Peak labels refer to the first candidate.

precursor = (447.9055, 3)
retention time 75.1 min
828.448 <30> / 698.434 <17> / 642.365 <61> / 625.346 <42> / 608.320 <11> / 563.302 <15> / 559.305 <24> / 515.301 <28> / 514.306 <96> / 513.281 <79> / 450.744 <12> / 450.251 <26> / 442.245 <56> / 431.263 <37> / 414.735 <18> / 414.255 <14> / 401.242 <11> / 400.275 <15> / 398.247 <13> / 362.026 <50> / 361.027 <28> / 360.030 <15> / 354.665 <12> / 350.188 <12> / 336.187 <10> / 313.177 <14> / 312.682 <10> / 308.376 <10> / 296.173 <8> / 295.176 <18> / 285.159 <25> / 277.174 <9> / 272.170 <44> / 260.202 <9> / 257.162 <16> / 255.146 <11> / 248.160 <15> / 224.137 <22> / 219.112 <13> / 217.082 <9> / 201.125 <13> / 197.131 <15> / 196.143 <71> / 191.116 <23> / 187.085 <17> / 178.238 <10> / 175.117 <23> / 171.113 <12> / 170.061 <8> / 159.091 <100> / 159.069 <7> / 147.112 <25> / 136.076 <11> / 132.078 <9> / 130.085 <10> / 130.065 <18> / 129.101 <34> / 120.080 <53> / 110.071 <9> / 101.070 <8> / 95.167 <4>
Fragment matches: immonium W = 159.09, y4 = 514.31, y5 = 642.37, immonium F = 120.08, y2 = 272.17, y5-NH3 = 625.35, y6 = 828.45, y7++ = 450.25, y9++ = 559.31, y1 = 175.12, y6++ = 414.74, a2 = 197.13, y5-NH3++ = 313.18, y2-NH3 = 255.15, immonium Q = 101.07
Top candidate: [-17.0265]-QIAFAWQNKPR
Confidence in the match: 98%
Modified residues: cyclisation to pyroglutamate on the N-terminus; Chemical formula: C63H92N18O15; Monoisotopic mass: 1340.6990 Da; Error: -3.2 ppm; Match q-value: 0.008; Measured neutral mass: 1340.695 Da; Order not fixed by the main ion series: Q1-I2, A3-F4, N8-K9

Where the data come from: Sample details: organism: Saccharomyces cerevisiae. The proteins had been digested by trypsin. The experiment used HCD for fragmentation.